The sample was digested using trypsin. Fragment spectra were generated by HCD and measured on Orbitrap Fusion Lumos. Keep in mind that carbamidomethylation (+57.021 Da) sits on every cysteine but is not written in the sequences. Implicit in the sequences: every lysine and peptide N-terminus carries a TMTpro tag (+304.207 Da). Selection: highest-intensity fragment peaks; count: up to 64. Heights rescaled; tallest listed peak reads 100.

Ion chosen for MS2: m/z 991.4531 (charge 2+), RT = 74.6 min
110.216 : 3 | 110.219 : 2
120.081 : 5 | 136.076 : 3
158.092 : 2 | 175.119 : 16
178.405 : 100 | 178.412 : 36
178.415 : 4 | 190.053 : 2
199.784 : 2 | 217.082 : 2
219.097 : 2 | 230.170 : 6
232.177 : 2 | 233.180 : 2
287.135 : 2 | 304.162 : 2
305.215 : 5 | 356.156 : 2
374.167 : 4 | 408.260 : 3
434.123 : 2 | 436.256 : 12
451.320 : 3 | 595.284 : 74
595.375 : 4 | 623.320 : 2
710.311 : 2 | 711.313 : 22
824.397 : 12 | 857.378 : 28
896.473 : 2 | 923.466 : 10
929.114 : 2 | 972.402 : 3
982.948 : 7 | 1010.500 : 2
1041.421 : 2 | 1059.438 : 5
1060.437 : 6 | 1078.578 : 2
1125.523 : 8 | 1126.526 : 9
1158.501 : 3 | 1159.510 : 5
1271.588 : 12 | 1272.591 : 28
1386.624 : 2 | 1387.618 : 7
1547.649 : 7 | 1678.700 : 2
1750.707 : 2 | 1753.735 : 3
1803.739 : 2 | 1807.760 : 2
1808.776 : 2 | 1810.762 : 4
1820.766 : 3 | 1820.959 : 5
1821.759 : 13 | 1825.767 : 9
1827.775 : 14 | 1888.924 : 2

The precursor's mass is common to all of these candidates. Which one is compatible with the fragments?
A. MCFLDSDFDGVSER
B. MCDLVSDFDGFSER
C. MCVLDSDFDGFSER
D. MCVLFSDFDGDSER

Option B.

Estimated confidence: 0.99
Fragment annotation:
175.119 → y1+
304.162 → y2+
595.284 → y5+
710.311 → y6+
857.378 → y7+
972.402 → y8+
1059.438 → y9+
1158.501 → y10+
1271.588 → y11+
1386.624 → y12+
436.256 → b1+
711.313 → b3+
824.397 → b4+
923.466 → b5+
1010.500 → b6+
1125.523 → b7+
1272.591 → b8+
1387.618 → b9+
158.092 → y1-NH3+
287.135 → y2-NH3+
374.167 → y3-NH3+
1041.421 → y9-H2O+
408.260 → a1+
217.082 → internal-SE
120.081 → Imm-F
305.215 → cleaved tag
1060.437 → y9+ M+1
1126.526 → b7+ M+1